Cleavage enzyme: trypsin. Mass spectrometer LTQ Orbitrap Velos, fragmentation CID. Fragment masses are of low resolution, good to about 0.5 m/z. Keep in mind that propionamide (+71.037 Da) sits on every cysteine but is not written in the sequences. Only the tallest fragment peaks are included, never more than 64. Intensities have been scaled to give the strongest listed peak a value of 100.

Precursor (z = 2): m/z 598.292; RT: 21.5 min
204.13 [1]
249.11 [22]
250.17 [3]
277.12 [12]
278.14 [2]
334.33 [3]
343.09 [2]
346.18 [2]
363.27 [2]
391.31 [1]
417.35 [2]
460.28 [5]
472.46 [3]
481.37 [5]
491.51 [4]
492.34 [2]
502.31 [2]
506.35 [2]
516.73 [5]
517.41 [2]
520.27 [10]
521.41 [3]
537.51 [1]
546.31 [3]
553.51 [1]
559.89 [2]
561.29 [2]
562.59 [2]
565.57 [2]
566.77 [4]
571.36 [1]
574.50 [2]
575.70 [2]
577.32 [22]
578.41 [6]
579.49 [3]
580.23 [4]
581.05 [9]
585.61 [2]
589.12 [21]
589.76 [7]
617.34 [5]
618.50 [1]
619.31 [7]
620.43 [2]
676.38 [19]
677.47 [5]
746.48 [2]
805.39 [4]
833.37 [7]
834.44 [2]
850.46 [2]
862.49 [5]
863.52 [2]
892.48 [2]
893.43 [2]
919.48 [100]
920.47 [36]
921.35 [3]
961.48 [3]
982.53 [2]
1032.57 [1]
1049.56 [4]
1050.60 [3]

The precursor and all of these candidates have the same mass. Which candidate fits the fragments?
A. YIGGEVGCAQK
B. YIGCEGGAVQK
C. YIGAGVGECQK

A (YIGGEVGCAQK).

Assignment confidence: 99%
What each peak is: 919.48 is y(9); 920.47 is y(9) 13C; 577.32 is y(5); 249.11 is a(2); 589.12 is prec-H2O++; 676.38 is y(6) or b(7); 277.12 is b(2); 520.27 is y(4) or b(5); 619.31 is b(6); 578.41 is y(5) 13C; 862.49 is y(8); 460.28 is y(9)++; 1049.56 is b(10); 805.39 is y(7); 1050.60 is b(10) 13C; 334.33 is b(3); 863.52 is y(8) 13C; 850.46 is b(8); 346.18 is y(3); 620.43 is b(6) 13C